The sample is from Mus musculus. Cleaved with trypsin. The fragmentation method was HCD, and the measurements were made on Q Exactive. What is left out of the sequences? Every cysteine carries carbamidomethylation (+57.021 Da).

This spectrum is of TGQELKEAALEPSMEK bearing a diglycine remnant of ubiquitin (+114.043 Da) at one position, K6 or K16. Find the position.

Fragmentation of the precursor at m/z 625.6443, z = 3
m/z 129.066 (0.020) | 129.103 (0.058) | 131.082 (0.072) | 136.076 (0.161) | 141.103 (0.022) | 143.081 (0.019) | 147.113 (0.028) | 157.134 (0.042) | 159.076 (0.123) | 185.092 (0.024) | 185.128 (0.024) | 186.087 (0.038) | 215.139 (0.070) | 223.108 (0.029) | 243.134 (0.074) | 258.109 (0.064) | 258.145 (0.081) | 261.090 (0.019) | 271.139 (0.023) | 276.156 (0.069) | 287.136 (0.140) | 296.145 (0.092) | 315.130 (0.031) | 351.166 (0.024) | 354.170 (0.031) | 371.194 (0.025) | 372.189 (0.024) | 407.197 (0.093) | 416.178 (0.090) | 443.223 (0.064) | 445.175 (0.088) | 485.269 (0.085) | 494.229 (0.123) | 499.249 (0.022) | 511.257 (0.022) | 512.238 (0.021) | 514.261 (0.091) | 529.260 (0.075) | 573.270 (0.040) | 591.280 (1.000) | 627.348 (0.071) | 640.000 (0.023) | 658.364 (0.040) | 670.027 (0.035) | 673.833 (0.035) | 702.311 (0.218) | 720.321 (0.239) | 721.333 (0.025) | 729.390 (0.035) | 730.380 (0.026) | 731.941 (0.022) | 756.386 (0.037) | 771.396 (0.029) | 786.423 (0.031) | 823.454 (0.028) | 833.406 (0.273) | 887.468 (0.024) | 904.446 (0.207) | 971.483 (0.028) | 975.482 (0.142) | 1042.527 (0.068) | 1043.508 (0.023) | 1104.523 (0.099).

TGQELK[GG]EAALEPSMEK, with K6 as the site. A fit to y(5) at 591.280, y(6) at 720.321 and y(7) at 833.406 is obtained with K6 and not with K16.

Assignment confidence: very high
Assignments: 147.11 -> y(1), 276.16 -> y(2), 407.20 -> y(3), 494.23 -> y(4), 591.28 -> y(5), 296.15 -> y(5)++, 720.32 -> y(6), 833.41 -> y(7), 904.45 -> y(8), 975.48 -> y(9), 1104.52 -> y(10), 673.83 -> y(11)++, 730.38 -> y(12)++, 159.08 -> b(2), 287.14 -> b(3), 416.18 -> b(4), 529.26 -> b(5), 771.40 -> b(6), 971.48 -> b(8), 1042.53 -> b(9), 129.10 -> y(1)-H2O, 258.15 -> y(2)-H2O, 573.27 -> y(5)-H2O, 702.31 -> y(6)-H2O, 511.26 -> b(5)-H2O, 512.24 -> b(5)-NH3, 131.08 -> a(2), 143.08 -> AA internal, 157.13 -> AL-CO internal, 185.09 -> PS internal, 185.13 -> AL internal, 186.09 -> GQ internal, 215.14 -> EL-CO internal, 243.13 -> EL internal, 258.11 -> QE internal, 261.09 -> ME internal, 315.13 -> GQE internal, 371.19 -> QEL internal, 372.19 -> K[GG]E internal, 443.22 -> K[GG]EA internal, 445.18 -> EPSM internal, 485.27 -> ELK[GG] internal, 514.26 -> K[GG]EAA internal